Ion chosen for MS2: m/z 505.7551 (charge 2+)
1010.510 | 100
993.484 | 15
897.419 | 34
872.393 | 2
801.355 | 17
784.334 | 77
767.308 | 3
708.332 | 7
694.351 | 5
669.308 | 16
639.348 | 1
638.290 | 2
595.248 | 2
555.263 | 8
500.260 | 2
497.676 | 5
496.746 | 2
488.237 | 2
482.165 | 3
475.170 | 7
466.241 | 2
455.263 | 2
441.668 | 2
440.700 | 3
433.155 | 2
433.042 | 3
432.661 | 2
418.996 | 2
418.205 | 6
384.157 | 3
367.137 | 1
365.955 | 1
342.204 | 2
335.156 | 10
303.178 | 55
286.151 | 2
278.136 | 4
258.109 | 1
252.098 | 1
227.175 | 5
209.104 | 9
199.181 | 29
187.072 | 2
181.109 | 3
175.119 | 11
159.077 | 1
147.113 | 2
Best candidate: LLDNHDQR, 0.99
Calculated monoisotopic mass: 1009.4941 Da | Mass error: +1.5 ppm | Intensity explained: 59% | Backbone bonds with an ion: 7 of 7 | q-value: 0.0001 | Protein: General transcription factor IIE subunit 2 (Gtf2e2, Q9D902) | Position in protein: 155-162 | Observed mass: 1009.496 Da | Stretches of unproven order: none
Fragment assignments:
175.119	y1
199.181	a2
227.175	b2
278.136	y4++
286.151	y2-NH3
303.178	y2
335.156	y5++
342.204	b3
367.137	int DNH
384.157	y6-NH3++
418.205	y3
440.700	y7-NH3++
482.165	int DNHD
496.746	p-H2O++
555.263	y4
669.308	y5
708.332	b6
767.308	y6-NH3
784.334	y6
897.419	y7

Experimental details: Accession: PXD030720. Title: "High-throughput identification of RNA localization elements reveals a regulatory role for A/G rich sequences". Sample origin: Mus musculus. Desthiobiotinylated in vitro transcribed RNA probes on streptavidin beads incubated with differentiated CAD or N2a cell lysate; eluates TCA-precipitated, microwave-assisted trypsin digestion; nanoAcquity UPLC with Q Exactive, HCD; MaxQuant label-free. Sample details: material: RNA pull-down eluate from differentiated neuronal cell lysate; extract: desthiobiotinylated RNA affinity purification. The proteins were cleaved with trypsin. The instrument in this experiment was Q Exactive HF. Where isotope peaks gave a fragment's charge, it was converted to its singly charged m/z.